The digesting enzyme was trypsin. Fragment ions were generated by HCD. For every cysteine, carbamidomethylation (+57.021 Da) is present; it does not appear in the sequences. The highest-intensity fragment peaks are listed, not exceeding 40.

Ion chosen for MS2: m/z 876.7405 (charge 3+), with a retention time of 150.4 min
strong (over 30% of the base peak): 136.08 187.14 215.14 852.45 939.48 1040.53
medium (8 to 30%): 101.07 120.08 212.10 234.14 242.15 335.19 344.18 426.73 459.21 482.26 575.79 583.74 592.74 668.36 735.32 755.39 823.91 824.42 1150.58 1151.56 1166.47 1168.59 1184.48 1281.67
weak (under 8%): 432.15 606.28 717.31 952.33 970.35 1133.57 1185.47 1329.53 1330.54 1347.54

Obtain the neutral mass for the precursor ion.
The neutral mass is 2627.200 Da, from (m/z − 1.00728) × 3.

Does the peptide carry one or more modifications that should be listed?
Yes. Present: oxidation on M8.

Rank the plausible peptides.
* TIEDFESM[Oxidation]NTYLQTSPSSVFTSK - 99%

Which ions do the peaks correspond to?
imm. Q (101.07) | imm. F (120.08) | imm. Y (136.08) | a(2) (187.14) | b(2) (215.14) | y(2) (234.14) | int. LQ (242.15) | y(3) (335.19) | b(3) (344.18) | y(8)(2+) (426.73) | b(4) (459.21) | y(4) (482.26) | y(11)-18(2+) (575.79) | b(5) (606.28) | y(6) (668.36) | b(6)-18 (717.31) | b(6) (735.32) | y(7) (755.39) | y(8) (852.45) | y(9) (939.48) | y(10) (1040.53) | y(11)-18 (1150.58) | y(11)-17 (1151.56) | b(10)-18 (1166.47) | y(11) (1168.59) | b(10) (1184.48) | y(12) (1281.67) | b(11)-18 (1329.53) | b(11)-18+i (1330.54) | b(11) (1347.54)

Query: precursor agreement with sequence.
The m/z calculates to 876.7389, so the error is +1.8 ppm.

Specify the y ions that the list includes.
y2, y3, y4, y6, y7, y8, y9, y10, y11 and y12.

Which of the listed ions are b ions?
b2, b3, b4, b5, b6, b10 and b11.